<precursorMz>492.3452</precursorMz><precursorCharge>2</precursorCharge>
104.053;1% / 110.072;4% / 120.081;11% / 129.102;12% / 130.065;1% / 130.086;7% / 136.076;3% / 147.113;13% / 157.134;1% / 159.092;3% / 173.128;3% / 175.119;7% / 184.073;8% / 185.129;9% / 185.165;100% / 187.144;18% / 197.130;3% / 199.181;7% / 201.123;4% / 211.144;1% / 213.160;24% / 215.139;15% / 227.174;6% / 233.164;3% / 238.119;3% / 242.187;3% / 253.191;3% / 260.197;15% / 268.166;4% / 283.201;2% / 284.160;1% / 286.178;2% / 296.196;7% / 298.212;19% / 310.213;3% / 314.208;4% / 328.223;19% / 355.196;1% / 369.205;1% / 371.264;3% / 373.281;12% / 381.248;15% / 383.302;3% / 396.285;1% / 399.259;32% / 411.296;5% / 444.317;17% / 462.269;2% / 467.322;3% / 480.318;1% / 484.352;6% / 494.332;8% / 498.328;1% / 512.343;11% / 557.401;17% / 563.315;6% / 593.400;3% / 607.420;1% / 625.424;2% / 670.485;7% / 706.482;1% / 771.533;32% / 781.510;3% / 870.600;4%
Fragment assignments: 147.113 is y1, 260.197 is y2, 373.281 is y3, 444.317 is y4, 557.401 is y5, 670.485 is y6, 771.533 is y7, 870.600 is y8, 213.160 is b2, 314.208 is b3, 129.102 is y1-H2O, 130.086 is y1-NH3, 242.187 is y2-H2O, 296.196 is b3-H2O, 593.400 is b6-H2O, 706.482 is b7-H2O, 185.165 is a2, 157.134 is internal-IA-CO, 173.128 is internal-VT-CO, 185.129 is internal-IA, 187.144 is internal-TL-CO, 197.130 is internal-TL-H2O, 199.181 is internal-LI-CO, 201.123 is internal-VT, 215.139 is internal-TL, 227.174 is internal-LI, 298.212 is internal-LIA, 310.213 is internal-TLI-H2O, 328.223 is internal-TLI, 399.259 is internal-TLIA, 411.296 is internal-LIAL
Rank 1: LVTLIALLK
Match confidence: 0.99
Not ruled out: nothing close
PTMs: none | Monoisotopic mass: 982.6791 Da | Error: -3.3 ppm | Matched intensity: 77% | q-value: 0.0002 | Protein match: ATP-dependent RNA helicase dbp-7 (dbp-7, Q7S873) | Location: 423-431 | Protein's organism: Neurospora crassa | Neutral mass: 982.676 Da | Residues whose order the peaks leave open: none

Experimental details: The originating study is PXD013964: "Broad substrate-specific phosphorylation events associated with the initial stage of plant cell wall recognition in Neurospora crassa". Source species: Neurospora crassa. Sample conditions: strain: FGSC 2489; genotype: wild type; medium: Vogel's salts, pre-grown on 2% sucrose; treatment: glucomannodextrins; dose: 2 mM; time: 2 minute. Protease: trypsin. Data were collected on Q Exactive.